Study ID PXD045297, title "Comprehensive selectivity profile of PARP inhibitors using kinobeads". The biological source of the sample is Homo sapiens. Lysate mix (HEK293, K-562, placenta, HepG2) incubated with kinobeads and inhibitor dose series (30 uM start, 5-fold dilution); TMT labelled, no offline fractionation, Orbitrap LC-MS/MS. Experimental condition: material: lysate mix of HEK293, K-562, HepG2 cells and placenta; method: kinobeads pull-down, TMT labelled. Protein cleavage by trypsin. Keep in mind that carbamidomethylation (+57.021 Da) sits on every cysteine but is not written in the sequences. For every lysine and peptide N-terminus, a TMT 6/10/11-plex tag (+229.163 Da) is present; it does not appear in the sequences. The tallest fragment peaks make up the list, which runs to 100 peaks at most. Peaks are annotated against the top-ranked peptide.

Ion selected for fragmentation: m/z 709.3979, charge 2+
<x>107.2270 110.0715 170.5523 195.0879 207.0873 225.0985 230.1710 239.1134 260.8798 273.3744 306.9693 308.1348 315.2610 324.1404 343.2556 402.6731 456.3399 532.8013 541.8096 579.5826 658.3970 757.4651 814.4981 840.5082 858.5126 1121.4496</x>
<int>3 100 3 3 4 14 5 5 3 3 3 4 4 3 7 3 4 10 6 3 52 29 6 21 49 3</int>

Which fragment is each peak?
343.2556 = b1 +I; 456.3399 = b2 +L; 658.3970 = b4 +SD; 757.4651 = b5 +V; 858.5126 = b6 +T; 541.8096 = b8++ +HS; 840.5082 = b6-H2O; 532.8013 = b8-H2O++; 315.2610 = a1; 207.0873 = int. HS-H2O; 225.0985 = int. HS; 239.1134 = int. TH; 110.0715 = H immonium; 230.1710 = intact tag

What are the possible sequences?
- ILSDVTHSAVF	near certain, 99%